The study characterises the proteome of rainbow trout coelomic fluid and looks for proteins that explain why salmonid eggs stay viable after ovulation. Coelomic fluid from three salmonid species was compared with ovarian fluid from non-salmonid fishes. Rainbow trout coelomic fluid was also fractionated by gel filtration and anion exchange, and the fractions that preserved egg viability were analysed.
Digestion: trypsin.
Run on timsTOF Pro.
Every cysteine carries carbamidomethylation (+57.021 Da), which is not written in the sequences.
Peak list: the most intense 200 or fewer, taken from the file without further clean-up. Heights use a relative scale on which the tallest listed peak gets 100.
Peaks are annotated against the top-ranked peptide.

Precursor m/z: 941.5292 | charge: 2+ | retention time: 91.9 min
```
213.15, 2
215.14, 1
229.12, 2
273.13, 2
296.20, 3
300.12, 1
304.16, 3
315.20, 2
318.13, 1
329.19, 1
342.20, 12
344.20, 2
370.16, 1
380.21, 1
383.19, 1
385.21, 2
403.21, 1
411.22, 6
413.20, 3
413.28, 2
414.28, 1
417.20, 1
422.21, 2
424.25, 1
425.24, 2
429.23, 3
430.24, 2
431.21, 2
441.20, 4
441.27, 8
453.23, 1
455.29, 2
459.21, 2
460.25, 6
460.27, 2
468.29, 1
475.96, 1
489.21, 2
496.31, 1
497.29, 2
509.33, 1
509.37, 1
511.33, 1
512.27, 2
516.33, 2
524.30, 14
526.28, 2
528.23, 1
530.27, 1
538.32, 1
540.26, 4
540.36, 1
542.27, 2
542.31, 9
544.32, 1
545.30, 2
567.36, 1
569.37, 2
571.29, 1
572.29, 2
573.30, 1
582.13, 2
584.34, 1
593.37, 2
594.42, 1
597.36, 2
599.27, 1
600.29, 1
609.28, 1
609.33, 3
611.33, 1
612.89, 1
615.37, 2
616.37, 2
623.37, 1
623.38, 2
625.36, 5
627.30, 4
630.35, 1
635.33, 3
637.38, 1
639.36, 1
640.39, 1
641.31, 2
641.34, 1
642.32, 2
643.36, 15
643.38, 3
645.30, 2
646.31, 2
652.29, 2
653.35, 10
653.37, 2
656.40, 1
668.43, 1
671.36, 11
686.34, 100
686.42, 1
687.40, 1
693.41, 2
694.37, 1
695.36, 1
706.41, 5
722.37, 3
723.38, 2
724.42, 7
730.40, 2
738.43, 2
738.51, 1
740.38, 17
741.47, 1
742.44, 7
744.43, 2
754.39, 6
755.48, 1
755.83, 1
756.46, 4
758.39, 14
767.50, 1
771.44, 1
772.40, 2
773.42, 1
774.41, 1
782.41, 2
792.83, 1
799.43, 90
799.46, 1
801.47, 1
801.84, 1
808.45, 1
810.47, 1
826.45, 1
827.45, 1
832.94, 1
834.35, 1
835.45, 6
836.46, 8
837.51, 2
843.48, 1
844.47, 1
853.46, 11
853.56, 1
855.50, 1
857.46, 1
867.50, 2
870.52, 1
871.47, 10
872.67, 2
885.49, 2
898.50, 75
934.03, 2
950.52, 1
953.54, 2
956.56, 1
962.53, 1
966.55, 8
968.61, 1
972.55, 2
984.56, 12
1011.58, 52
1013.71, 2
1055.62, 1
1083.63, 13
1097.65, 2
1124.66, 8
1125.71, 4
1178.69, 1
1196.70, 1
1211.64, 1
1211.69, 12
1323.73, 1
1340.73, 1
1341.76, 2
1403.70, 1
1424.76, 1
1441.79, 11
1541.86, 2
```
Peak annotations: y2 at 304.16 | y4 at 460.25 | y6 at 686.34 | y7 at 799.43 | y8 at 898.50 | y9 at 1011.58 | y10 at 1124.66 | y11 at 1211.69 | y12 at 1340.73 | y13 at 1441.79 | b2 at 229.12 | b3 at 342.20 | b4 at 441.27 | b5 at 542.31 | b6 at 671.36 | b7 at 758.39 | b8 at 871.47 | b9 at 984.56 | b10 at 1083.63 | b11 at 1196.70 | y3-H2O at 385.21 | y7-NH3 at 782.41 | y9-H2O²⁺ at 497.29 | y13-NH3 at 1424.76 | b5-H2O at 524.30 | b6-H2O at 653.35 | b7-H2O at 740.38 | b8-H2O at 853.46 | b9-H2O at 966.55 | b11-H2O at 1178.69 | a4 at 413.28 | a6 at 643.36 | a7 at 730.40 | a9 at 956.56 | int(TES-H2O) at 300.12 | int(TES) at 318.13 | int(PEGV) at 383.19 | int(VTES) at 417.20 | int(DIVT) at 429.23 | int(TESL) at 431.21
Sequence: IDIVTESLLVLPEGVER - 0.99
Explained intensity: 68%; Bonds covered: 12 of 16; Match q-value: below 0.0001